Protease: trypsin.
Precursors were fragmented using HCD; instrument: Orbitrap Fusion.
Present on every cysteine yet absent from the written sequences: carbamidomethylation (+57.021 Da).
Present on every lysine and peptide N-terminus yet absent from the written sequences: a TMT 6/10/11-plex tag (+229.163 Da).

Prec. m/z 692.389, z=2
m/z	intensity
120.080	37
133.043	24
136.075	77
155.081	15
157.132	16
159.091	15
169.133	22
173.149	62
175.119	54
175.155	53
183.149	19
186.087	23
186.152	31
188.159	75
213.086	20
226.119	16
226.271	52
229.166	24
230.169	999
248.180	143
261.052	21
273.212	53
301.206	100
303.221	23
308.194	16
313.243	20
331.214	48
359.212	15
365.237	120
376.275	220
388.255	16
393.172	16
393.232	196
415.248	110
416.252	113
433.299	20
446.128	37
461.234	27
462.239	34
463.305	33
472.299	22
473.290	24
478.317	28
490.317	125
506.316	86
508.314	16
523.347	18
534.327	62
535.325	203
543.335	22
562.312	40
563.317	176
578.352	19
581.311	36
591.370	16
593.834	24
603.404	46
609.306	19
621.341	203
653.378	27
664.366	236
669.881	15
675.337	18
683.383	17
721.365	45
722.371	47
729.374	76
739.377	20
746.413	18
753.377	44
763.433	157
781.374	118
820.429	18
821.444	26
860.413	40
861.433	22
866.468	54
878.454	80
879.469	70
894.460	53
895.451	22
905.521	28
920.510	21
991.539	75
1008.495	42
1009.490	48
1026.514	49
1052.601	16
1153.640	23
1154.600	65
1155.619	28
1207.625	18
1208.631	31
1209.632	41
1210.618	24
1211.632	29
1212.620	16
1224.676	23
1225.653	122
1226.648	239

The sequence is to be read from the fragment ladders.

From precursor m/z 692.389 and charge 2+, the neutral mass comes to 1382.763 Da.

In the y series, reading runs from the C-terminus and begins at water plus a proton (19.018):
y1 376.275: +357.257 = K(+229.16)
y2 490.317: +114.042 = N
y3 603.404: +113.087 = L/I
y4 763.433: +160.029 = C(+57.02)
y5 878.454: +115.021 = D
y6 991.539: +113.085 = L/I
Interval from the last y ion to the full peptide (MH+): 392.23 = Y with the terminal +229.16

b ions: N-terminus first, starting mass one proton (1.007):
b1 393.232: +392.225 = Y with the terminal +229.16
b2 506.316: +113.084 = L/I
b3 621.341: +115.025 = D
b4 781.374: +160.033 = C(+57.02)
b5 894.460: +113.086 = L/I
b6 1008.495: +114.035 = N
What is left from the last b ion to MH+ less water: 357.27 = K(+229.16)

Peptide matched to the spectrum: YLDCINK, computed mass 1382.763 Da. The masses do not tell L from I, so that choice is not read from the ladders.

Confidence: almost certain
Fragment matches:
immonium C(cam)	133.043
immonium Y	136.075
intact tag	230.169
a1	365.237
y1	376.275
b1	393.232
y2-NH3	473.290
a2	478.317
y2	490.317
b2	506.316
y3	603.404
b3	621.341
p-H2O 2+	683.383
y4-NH3	746.413
a4	753.377
y4	763.433
b4	781.374
y5-NH3	861.433
y5	878.454
b5	894.460
y6	991.539
b6	1008.495
b6 isotope	1009.490